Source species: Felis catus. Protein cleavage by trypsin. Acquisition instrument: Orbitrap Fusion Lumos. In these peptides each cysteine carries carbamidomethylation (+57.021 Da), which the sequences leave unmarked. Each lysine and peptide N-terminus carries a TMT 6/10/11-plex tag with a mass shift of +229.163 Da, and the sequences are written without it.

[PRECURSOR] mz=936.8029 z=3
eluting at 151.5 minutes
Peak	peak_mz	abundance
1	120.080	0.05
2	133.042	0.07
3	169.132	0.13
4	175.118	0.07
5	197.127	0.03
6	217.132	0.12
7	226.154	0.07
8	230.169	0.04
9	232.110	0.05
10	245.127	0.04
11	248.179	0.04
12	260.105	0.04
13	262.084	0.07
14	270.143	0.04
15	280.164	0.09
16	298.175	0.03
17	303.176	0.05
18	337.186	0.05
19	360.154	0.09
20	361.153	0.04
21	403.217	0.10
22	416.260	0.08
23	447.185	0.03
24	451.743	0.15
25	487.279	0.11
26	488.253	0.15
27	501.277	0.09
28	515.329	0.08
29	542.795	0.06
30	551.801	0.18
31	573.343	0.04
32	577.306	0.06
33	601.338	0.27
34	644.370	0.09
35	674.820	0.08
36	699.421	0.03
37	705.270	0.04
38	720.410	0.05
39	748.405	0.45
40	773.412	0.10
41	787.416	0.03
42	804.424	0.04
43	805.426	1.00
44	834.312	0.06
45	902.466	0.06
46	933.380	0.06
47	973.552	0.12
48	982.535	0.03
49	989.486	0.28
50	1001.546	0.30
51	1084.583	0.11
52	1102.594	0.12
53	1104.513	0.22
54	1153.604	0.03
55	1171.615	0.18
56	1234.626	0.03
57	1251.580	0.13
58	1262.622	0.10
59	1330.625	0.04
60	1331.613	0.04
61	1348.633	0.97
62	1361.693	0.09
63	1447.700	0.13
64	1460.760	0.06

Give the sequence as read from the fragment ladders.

For the precursor at m/z 936.8029 in charge state 3+, the neutral mass is 2807.387 Da.

Reading from the C-terminal end, the y series starts at water plus a proton (19.018):
y1 175.118: +156.100 = R
y2 303.176: +128.058 = Q
y3 416.260: +113.084 = L/I
y4 515.329: +99.069 = V
y5 644.370: +129.041 = E
y6 773.412: +129.042 = E
y8 989.486: +216.074 = possibly D + T, or E + S (order not shown)
y9 1104.513: +115.027 = D
y10 1251.580: +147.067 = F
y11 1348.633: +97.053 = P
y12 1447.700: +99.067 = V
How far from the last y ion to MH+? 1360.69 = unidentified residues

b series, read from the N-terminus, beginning at a proton (1.007):
b2 488.253: +487.246 = perhaps E + E, after taking off the terminal +229.16
b3 601.338: +113.085 = L/I
b4 748.405: +147.067 = F
b5 805.426: +57.021 = G
b7 1001.546: +196.120 = possibly P + V (order not shown)
b8 1102.594: +101.048 = T
b9 1262.622: +160.028 = C(+57.02)
b10 1361.693: +99.071 = V
b11 1460.760: +99.067 = V

That gives [487.246 Da]LFG[196.120 Da]TCVVPFD[216.074 Da]EEVLQR; these steps do not settle the rest. L = Leu or Ile.

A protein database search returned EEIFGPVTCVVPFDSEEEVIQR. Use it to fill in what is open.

(+229.16)-EE accounts for the 487.246 gap (calc. 487.248).
PV accounts for the 196.120 gap (calc. 196.121).
SE accounts for the 216.074 gap (calc. 216.075).
The peptide's calculated mass is 2807.389 Da.

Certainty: confident, 99%
Peak identities:
- 120.080: imm(F)
- 133.042: imm(C(cam))
- 169.132: internal PV-CO
- 175.118: y1
- 197.127: internal PV
- 217.132: internal PF-CO
- 230.169: tag ion
- 232.110: internal CV-CO
- 245.127: internal PF
- 260.105: internal CV
- 262.084: internal TC
- 280.164: internal PVT-H2O
- 298.175: internal PVT
- 303.176: y2
- 360.154: internal PFD
- 361.153: internal VTC
- 416.260: y3
- 447.185: internal PFDS
- 488.253: b2
- 515.329: y4
- 573.343: a3
- 601.338: b3
- 644.370: y5
- 674.820: y11^2
- 705.270: internal PFDSEE
- 720.410: a4
- 748.405: b4
- 773.412: y6
- 787.416: b5-H2O
- 805.426: b5
- 973.552: a7
- 989.486: y8
- 1001.546: b7
- 1084.583: b8-H2O
- 1102.594: b8
- 1104.513: y9
- 1234.626: a9
- 1251.580: y10
- 1262.622: b9
- 1330.625: y11-H2O
- 1331.613: y11-NH3
- 1348.633: y11
- 1361.693: b10
- 1447.700: y12
- 1460.760: b11